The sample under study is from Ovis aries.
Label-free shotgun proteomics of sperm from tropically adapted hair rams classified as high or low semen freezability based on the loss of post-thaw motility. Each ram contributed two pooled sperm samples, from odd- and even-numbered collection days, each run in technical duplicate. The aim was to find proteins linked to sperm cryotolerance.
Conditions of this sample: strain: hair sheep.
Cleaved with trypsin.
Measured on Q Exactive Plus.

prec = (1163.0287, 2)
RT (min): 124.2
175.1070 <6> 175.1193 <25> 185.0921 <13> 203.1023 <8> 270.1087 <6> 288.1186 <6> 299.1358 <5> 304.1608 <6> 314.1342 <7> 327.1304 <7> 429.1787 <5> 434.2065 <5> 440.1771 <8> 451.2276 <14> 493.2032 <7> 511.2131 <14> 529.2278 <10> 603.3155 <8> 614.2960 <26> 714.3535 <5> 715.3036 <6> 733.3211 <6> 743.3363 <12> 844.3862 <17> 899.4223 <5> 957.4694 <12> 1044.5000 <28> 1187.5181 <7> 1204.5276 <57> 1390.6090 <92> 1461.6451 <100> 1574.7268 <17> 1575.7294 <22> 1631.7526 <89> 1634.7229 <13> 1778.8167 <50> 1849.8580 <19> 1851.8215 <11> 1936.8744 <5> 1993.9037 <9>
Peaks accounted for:
- y1 +R, 175.1193
- y2 +E, 304.1608
- y3 +F, 451.2276
- y4 +Y, 614.2960
- y5 +E, 743.3363
- y6 +T, 844.3862
- y7 +L, 957.4694
- y8 +S, 1044.5000
- y9 +C[+57.0215], 1204.5276
- y10 +W, 1390.6090
- y11 +A, 1461.6451
- y12 +L, 1574.7268
- y13 +G, 1631.7526
- y14 +F, 1778.8167
- y15 +A, 1849.8580
- y16 +S, 1936.8744
- y17 +G, 1993.9037
- b2 +TT, 203.1023
- y3-NH3, 434.2065
- b2-H2O, 185.0921
- b3-H2O, 314.1342
- b6-H2O, 529.2278
- b8-H2O, 733.3211
- a2, 175.1070
- internal-TEG-H2O, 270.1087
- internal-TEG, 288.1186
- y12 13C, 1575.7294
Call: TTEGSAFGLAWC[+57.0215]SLTEYFER
Assignment confidence: near certain
Modified residues: carbamidomethylation on C12 | Formula: C104H149N25O34S | Theoretical neutral mass: 2324.0419 Da | Backbone bonds with an ion: 18 of 19 | Cleavage: one end was not made by the enzyme | Residues whose order the peaks leave open: none